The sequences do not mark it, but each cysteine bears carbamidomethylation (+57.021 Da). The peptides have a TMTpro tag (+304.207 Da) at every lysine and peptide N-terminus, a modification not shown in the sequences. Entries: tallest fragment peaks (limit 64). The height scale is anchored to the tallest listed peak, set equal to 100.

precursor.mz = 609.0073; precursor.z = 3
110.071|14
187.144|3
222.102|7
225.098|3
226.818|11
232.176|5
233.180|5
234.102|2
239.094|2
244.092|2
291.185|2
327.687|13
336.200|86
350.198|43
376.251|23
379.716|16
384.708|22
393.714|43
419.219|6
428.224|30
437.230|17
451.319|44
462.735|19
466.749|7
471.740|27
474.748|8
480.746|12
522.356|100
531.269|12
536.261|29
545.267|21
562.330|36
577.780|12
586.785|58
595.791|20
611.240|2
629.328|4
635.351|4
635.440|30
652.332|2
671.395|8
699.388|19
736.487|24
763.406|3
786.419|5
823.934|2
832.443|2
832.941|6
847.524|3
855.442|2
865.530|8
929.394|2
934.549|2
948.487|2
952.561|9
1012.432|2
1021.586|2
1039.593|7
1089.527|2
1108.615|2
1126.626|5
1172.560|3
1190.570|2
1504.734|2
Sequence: AWHSSSETIAK
Confidence: near certain, 99%
Alternative assignments: none found
Chemical formula: C69[13C]14H131N17[15N]4O24
Mass error: -1.4 ppm
Measured neutral mass: 1824.000 Da
Order taken from the database: none
What each peak is: 522.356 is y2, 586.785 is b8-H2O++, 451.319 is y1, 393.714 is b4++, 350.198 is b3++, 562.330 is b2, 428.224 is b5-H2O++, 635.440 is y3, 536.261 is b7-H2O++, 471.740 is b6-H2O++, 736.487 is y4, 376.251 is b1, 384.708 is b4-H2O++, 545.267 is b7++, 595.791 is b8++, 699.388 is b3, 437.230 is b5++, 110.071 is imm. H, 480.746 is b6++, 952.561 is y6, 671.395 is a3, 865.530 is y5, 1039.593 is y7, 786.419 is b4, 1126.626 is y8, 1172.560 is b8-H2O, 225.098 is internal HS, 847.524 is y5-H2O, 1021.586 is y7-H2O, 652.332 is b9++, 934.549 is y6-H2O, 1089.527 is b7, 1108.615 is y8-H2O, 855.442 is b5-H2O, 1190.570 is b8

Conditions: Enzyme: trypsin. The instrument used was Orbitrap Fusion Lumos.